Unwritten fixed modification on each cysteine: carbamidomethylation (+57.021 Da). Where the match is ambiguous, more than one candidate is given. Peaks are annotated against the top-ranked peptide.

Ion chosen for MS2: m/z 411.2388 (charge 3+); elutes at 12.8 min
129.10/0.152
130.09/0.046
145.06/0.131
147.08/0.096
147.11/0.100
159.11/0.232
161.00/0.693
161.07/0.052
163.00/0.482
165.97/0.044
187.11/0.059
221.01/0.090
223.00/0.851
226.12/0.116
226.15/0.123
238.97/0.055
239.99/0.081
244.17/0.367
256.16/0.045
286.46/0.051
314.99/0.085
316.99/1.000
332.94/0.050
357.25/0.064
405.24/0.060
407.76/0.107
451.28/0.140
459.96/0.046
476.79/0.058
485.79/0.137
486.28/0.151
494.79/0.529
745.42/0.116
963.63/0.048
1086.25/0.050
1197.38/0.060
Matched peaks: 147.11 -> y1 +K, 244.17 -> y2 +P, 357.25 -> y3 +L, 407.76 -> y7²⁺, 451.28 -> y8²⁺ +S, 494.79 -> y9²⁺ +S, 145.06 -> b2 +GS, 129.10 -> y1-H2O, 130.09 -> y1-NH3, 226.15 -> y2-H2O, 485.79 -> y9-H2O²⁺, 486.28 -> y9-NH3²⁺, 226.12 -> b3-H2O, 405.24 -> precursor-H2O³⁺
Best match: GSVSSSNKKLPK
Estimated confidence: 0.99
Mods: none
Elemental formula: C52H94N16O18
Calculated monoisotopic mass: 1230.6932 Da
Intensity explained: 34%
Bond coverage: 7 of 11
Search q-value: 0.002
Order not fixed by the main ion series: G1-S2, S6-K9

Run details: Sample conditions: organism: Plasmodium falciparum. enzyme=trypsin. Fragmentation was done with HCD.